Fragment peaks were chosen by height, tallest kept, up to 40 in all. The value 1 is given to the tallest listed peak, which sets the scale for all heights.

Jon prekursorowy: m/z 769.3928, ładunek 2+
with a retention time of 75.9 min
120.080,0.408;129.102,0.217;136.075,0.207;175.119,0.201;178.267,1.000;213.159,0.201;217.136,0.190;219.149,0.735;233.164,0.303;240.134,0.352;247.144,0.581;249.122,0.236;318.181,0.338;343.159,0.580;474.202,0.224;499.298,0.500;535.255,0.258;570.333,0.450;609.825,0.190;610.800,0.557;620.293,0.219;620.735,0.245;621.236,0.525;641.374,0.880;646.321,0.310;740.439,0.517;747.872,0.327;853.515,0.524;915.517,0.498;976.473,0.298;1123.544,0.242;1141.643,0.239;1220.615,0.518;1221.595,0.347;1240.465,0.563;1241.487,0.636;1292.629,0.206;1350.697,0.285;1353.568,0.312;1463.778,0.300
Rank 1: FVAPFNDVIEQMK
Confidence: strong, 90%
Also possible: none
Matched intensity: 27%
Backbone bonds with an ion: 5 of 12
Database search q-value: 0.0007
Residues whose order the peaks leave open: F1-V2, N6-I9, E10-K13
Annotated peaks:
120.080: imm F
129.102: y1-H2O
219.149: a2
247.144: b2
318.181: b3
474.202: PFND internal
535.255: y4
610.800: y10²⁺
646.321: y11²⁺
976.473: y8
1123.544: y9

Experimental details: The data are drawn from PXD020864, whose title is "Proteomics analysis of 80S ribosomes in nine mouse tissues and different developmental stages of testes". The sample originates from Mus musculus. Experimental condition: material: kidney; time: adult; extract: 80S ribosome (monosome) proteins. Cleaved with trypsin. The peptide ions were fragmented by HCD; the mass spectrometer was Orbitrap Fusion Lumos.